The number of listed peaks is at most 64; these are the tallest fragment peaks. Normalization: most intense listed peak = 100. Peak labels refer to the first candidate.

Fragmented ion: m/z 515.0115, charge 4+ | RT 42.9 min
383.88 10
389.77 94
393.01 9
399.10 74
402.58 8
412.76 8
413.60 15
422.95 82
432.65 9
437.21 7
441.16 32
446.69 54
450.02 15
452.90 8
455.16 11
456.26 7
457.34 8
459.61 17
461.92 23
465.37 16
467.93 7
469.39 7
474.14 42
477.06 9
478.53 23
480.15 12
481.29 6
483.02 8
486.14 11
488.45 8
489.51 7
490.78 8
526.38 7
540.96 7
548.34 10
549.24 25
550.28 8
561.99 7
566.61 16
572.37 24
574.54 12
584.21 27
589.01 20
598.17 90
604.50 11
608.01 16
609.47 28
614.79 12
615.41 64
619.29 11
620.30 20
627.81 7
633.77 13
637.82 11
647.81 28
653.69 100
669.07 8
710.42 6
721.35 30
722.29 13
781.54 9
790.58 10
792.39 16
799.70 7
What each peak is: 399.10 -> b10+++; 549.24 -> y5+; 550.28 -> y5+ iso1; 598.17 -> b10++; 620.30 -> y6+; 653.69 -> y18+++; 669.07 -> b12++; 721.35 -> y7+; 722.29 -> y7+ iso1; 790.58 -> b15++; 792.39 -> y8+
Likeliest peptide: VDKTTVRC(cam)PHAATAAKMAE
Confidence: 99%
Other possibilities: nothing close
Modified residues: carbamidomethylation on C8
Molecular formula: C85H145N27O28S2
Mass error: -1.2 ppm
Matched intensity: 30%
Cleavages seen: 7 of 18
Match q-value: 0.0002
Order not fixed by the main ion series: D2-H10, K16-E19

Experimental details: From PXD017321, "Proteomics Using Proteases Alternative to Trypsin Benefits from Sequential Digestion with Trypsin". The origin of the sample is Schizosaccharomyces pombe OY26. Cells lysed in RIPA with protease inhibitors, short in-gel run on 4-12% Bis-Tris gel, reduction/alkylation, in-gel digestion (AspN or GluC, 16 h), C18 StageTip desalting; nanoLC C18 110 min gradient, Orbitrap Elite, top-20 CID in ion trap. Conditions of this sample: strain: oy26; material: whole cell lysate; extract: in-gel digest with GluC. Protease: Glu-C. Spectra were recorded on LTQ Orbitrap Elite using CID fragmentation. Fragment masses are of low resolution, good to about 0.5 m/z.